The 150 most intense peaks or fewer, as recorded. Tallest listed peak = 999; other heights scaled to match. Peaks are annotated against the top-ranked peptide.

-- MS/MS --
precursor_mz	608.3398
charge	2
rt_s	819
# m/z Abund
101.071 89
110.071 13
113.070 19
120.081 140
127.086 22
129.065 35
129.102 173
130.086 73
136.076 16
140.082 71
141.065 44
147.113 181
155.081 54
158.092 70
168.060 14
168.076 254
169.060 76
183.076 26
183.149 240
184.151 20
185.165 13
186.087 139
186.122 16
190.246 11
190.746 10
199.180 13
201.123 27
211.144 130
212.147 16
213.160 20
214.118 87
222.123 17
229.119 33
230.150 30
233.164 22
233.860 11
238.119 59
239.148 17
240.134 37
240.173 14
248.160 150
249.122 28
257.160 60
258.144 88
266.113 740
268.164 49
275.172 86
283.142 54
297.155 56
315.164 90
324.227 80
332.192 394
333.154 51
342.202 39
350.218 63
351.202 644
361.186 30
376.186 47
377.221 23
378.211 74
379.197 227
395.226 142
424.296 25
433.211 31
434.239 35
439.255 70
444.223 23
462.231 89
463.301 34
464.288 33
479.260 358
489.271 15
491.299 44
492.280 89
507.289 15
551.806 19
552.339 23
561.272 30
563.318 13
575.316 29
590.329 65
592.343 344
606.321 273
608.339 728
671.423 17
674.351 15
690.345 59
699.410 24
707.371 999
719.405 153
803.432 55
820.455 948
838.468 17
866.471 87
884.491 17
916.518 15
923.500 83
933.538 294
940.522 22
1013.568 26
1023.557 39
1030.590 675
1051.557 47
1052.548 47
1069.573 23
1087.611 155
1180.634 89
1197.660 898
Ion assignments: 147.113 -> y1, 275.172 -> y2, 332.192 -> y3, 479.260 -> y4, 592.343 -> y5, 707.371 -> y6, 820.455 -> y7, 933.538 -> y8, 1030.590 -> y9, 1087.611 -> y10, 186.087 -> b2, 283.142 -> b3, 884.491 -> b8, 1069.573 -> b10, 129.102 -> y1-H2O, 130.086 -> y1-NH3, 257.160 -> y2-H2O, 258.144 -> y2-NH3, 315.164 -> y3-NH3, 462.231 -> y4-NH3, 575.316 -> y5-NH3, 690.345 -> y6-NH3, 803.432 -> y7-NH3, 916.518 -> y8-NH3, 1013.568 -> y9-NH3, 507.289 -> y9-NH3++, 168.076 -> b2-H2O, 169.060 -> b2-NH3, 266.113 -> b3-NH3, 378.211 -> b4-H2O, 379.197 -> b4-NH3, 491.299 -> b5-H2O, 492.280 -> b5-NH3, 606.321 -> b6-H2O, 719.405 -> b7-H2O, 866.471 -> b8-H2O, 923.500 -> b9-H2O, 1051.557 -> b10-H2O, 1052.548 -> b10-NH3, 101.071 -> a1, 158.092 -> a2, 608.339 -> precursor++, 127.086 -> GP-CO internal, 155.081 -> GP internal, 183.149 -> PL-CO internal, 201.123 -> LD-CO internal, 211.144 -> PL internal, 229.119 -> LD internal, 268.164 -> GPL internal, 324.227 -> PLL internal, 333.154 -> FGQ internal, 342.202 -> LLD internal, 376.186 -> DLF internal, 439.255 -> PLLD internal, 489.271 -> LDLF internal, 552.339 -> PLLDL internal, 699.410 -> PLLDLF internal, 120.081 -> immonium F, 184.151 -> PL-CO internal 13C, 212.147 -> PL internal 13C
Ranked matches: {"QGPLLDLFGQK": "99%"}
Modified residues: none | Chemical formula: C56H90N14O16 | Calculated mass: 1214.6659 Da | Precursor mass error: -0.7 ppm | Explained intensity: 75% | Backbone bonds with an ion: 10 of 10 | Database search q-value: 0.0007 | Neutral mass: 1214.665 Da | Residues the ladder does not order: none

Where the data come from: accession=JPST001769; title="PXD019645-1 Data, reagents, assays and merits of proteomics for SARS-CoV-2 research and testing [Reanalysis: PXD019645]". Proteins were subjected to digestion with trypsin. These spectra were measured on Orbitrap Fusion Lumos.